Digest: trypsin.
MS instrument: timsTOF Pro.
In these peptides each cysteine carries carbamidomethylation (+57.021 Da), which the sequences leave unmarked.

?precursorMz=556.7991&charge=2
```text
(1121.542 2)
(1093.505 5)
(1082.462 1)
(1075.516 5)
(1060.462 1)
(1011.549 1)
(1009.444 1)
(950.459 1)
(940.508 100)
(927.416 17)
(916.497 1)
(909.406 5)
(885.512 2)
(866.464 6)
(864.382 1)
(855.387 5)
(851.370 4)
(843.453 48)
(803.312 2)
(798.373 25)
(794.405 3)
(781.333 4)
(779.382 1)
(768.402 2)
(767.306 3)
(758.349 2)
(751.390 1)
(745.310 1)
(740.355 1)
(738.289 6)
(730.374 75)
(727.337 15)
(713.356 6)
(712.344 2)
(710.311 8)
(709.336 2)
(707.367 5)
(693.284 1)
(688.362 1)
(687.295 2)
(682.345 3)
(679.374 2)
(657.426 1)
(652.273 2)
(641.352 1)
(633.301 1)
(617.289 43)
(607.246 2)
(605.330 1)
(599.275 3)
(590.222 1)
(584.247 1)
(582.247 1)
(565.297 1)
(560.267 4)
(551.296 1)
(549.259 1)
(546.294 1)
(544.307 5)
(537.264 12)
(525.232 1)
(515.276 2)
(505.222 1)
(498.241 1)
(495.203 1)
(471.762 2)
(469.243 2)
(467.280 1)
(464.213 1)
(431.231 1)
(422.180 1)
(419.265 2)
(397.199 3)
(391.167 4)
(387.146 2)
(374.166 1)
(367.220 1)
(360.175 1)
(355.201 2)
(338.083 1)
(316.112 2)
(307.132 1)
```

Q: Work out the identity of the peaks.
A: 544.307 int PLIGY | 560.267 y4 | 599.275 y5-H2O | 617.289 y5 | 707.367 int PLIGYY | 730.374 y6 | 843.453 y7 | 940.508 y8 | 1011.549 y9

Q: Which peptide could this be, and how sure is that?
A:
- TAPLIGYYSK, 99%